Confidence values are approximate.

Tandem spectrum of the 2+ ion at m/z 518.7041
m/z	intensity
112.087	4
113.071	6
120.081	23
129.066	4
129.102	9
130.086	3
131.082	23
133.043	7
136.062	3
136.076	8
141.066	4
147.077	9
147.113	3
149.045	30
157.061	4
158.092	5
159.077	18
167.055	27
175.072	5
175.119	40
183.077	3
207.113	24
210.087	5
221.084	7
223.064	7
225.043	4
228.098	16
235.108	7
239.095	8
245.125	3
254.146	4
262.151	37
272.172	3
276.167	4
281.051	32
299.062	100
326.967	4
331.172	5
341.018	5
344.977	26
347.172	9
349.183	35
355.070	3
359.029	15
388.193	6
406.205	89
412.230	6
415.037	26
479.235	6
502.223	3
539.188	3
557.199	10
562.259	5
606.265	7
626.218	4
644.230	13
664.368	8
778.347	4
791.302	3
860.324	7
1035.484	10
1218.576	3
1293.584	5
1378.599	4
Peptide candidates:
- ASSFSC(triox)GSSR (prob. 0.90)
Chemical formula: C38H61N13O19S | Calculated monoisotopic mass: 1035.3927 Da | Precursor mass error: +0.9 ppm | Explained intensity: 48% | Bonds covered: 8 of 9 | Precursor neutral mass: 1035.394 Da
Ion assignments:
112.087	4	immonium R-17
113.071	6	?
120.081	23	immonium F
129.066	4	?
129.102	9	?
130.086	3	?
131.082	23	a2
133.043	7	?
136.062	3	?
136.076	8	?
141.066	4	b2-18
147.077	9	int SS-28
147.113	3	?
149.045	30	?
157.061	4	int SS-18
158.092	5	y1-17
159.077	18	b2
167.055	27	?
175.072	5	int SS
175.119	40	y1
183.077	3	?
207.113	24	int SF-28
210.087	5	?
221.084	7	?
223.064	7	?
225.043	4	?
228.098	16	b3-18
235.108	7	int SF
239.095	8	?
245.125	3	y2-17
254.146	4	?
262.151	37	y2
272.172	3	?
276.167	4	?
281.051	32	?
299.062	100	?
326.967	4	?
331.172	5	y3-18
341.018	5	?
344.977	26	?
347.172	9	?
349.183	35	y3
355.070	3	?
359.029	15	?
388.193	6	y4-18
406.205	89	y4
412.230	6	?
415.037	26	?
479.235	6	?
502.223	3	?
539.188	3	y5-18
557.199	10	y5
562.259	5	?
606.265	7	?
626.218	4	y6-18
644.230	13	y6
664.368	8	?
778.347	4	?
791.302	3	y7
860.324	7	y8-18
1035.484	10	?
1218.576	3	?
1293.584	5	?
1378.599	4	?

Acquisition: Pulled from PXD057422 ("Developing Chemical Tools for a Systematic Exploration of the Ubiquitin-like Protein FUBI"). Material from Homo sapiens was analysed. Experimental condition: strain: HEK293T; material: cell lysate pulldown; extract: neutravidin affinity pulldown. Protein cleavage by trypsin. MS instrument: Orbitrap Exploris 480. Where isotope peaks gave a fragment's charge, it was converted to its singly charged m/z.